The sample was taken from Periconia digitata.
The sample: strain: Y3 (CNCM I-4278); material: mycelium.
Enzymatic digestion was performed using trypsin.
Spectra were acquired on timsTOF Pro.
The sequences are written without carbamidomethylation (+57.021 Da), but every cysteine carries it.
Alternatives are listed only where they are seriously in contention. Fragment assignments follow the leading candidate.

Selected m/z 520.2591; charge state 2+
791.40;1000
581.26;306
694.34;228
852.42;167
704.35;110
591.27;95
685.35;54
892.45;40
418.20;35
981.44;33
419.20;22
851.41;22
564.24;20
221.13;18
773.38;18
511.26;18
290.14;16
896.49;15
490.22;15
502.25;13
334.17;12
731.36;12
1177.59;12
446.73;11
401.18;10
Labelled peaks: [(290.14, "y2 +DR"), (418.20, "y3 +Q"), (581.26, "y4 +Y"), (694.34, "y5 +L"), (791.40, "y6 +P"), (892.45, "y7 +T"), (446.73, "y7++"), (401.18, "y3-NH3"), (564.24, "y4-NH3"), (773.38, "y6-H2O"), (221.13, "a2"), (511.26, "p-H2O++")]
Top candidate: FTPLYQDR 99%
Modified residues: none
Theoretical neutral mass: 1038.5134 Da
Matched intensity: 75%
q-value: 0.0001
Species: Periconia digitata
Residues whose order the peaks leave open: D7-R8
Probably mixed in: SVFITAEDR/2 at m/z 519.26, with b3 334.17, y4 490.22, y5 591.27, y6 704.35, y7 851.41